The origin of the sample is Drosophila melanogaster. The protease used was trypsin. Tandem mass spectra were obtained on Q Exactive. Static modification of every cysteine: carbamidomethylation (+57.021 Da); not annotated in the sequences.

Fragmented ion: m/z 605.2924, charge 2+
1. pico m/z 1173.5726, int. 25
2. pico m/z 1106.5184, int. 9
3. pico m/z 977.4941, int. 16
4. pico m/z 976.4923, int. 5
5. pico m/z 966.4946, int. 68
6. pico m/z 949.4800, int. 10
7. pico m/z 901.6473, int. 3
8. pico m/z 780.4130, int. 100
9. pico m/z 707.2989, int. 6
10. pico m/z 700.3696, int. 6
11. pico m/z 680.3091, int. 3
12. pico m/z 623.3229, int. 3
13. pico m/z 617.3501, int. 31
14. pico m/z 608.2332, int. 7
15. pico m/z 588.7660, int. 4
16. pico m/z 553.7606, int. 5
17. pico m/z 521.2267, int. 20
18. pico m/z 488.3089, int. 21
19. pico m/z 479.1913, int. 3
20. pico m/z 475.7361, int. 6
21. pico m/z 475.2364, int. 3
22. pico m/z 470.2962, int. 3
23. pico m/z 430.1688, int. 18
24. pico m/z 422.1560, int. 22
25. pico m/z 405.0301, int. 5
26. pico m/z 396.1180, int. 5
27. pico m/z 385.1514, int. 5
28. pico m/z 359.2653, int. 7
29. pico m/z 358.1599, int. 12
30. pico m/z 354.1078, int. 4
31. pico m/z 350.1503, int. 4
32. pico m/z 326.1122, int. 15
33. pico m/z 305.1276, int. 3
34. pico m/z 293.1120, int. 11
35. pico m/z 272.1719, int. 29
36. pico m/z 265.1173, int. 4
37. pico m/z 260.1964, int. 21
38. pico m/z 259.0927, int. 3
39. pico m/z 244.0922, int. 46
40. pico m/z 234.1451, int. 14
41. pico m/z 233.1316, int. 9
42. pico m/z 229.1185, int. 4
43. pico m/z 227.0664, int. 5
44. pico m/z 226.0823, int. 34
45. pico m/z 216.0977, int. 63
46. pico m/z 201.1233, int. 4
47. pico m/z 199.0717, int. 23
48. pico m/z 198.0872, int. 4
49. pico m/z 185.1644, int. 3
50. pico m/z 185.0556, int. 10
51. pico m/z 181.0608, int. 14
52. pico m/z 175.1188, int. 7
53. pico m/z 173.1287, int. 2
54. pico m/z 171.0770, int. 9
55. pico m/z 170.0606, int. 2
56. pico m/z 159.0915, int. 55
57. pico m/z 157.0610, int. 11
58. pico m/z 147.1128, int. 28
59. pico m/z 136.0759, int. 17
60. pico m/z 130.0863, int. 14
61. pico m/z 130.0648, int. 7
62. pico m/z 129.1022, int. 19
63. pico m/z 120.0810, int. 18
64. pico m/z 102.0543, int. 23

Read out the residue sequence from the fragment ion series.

The precursor appears at m/z 605.2924 with charge 2+; its neutral mass is 1208.570 Da.

The y-ion series, read from the C-terminus, with a start of 19.018 (water plus a proton):
y1 147.1128: +128.0950 = K
y2 260.1964: +113.0836 = L/I
y3 359.2653: +99.0689 = V
y4 488.3089: +129.0436 = E
y5 617.3501: +129.0412 = E
y6 780.4130: +163.0629 = Y
y7 966.4946: +186.0816 = W
Taking the last y ion from MH+ leaves 243.08 = perhaps D + Q, or E + N, or G + W (order unknown)

Series: b; read from: N-terminus; start: a proton (1.007):
b2 244.0922: +243.0849 = perhaps D + Q, or E + N, or G + W (order unknown)
b3 430.1688: +186.0766 = W

Putting the steps together: [243.0849 Da]WYEEVLK. This is not a full sequence. L = Leu or Ile.

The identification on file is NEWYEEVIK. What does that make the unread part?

- NE: calculated 243.086, observed 243.0849
Whole peptide: calculated 1208.571 Da, measured 1208.570.

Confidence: secure
Ion assignments: Imm-E (102.0543) | y1-H2O (129.1022) | y1-NH3 (130.0863) | Imm-Y (136.0759) | y1 (147.1128) | Imm-W (159.0915) | internal EV-CO (201.1233) | a2 (216.0977) | b2-H2O (226.0823) | b2-NH3 (227.0664) | internal EV (229.1185) | b2 (244.0922) | internal EE (259.0927) | y2 (260.1964) | internal YE-CO (265.1173) | internal YE (293.1120) | internal WY (350.1503) | internal EEV (358.1599) | y3 (359.2653) | internal YEE (422.1560) | b3 (430.1688) | y4-H2O (470.2962) | y7-NH3²⁺ (475.2364) | internal EWY (479.1913) | y4 (488.3089) | internal YEEV (521.2267) | internal EWYE (608.2332) | y5 (617.3501) | y6 (780.4130) | y7 (966.4946)